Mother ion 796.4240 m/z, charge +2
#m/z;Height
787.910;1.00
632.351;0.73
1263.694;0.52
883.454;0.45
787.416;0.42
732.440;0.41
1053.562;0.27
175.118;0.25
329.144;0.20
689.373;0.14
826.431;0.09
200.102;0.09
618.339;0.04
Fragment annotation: 175.118 -> y1 +R, 618.339 -> y5, 689.373 -> y6 +A, 826.431 -> y7 +H, 883.454 -> y8 +G, 1053.562 -> y10 +GL, 1263.694 -> y12 +PL, 632.351 -> y12^2, 200.102 -> b2 +QA, 329.144 -> b3 +E, 787.416 -> precursor-18^2, 787.910 -> precursor-17^2
First choice: QAEPLGLGHAVLC[Carbamidomethyl]AR 99%
Calculated mass: 1590.8300 Da
Error: +2.1 ppm
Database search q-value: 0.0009

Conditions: Enzymatic digestion was performed using trypsin. Spectra were acquired on Q Exactive HF.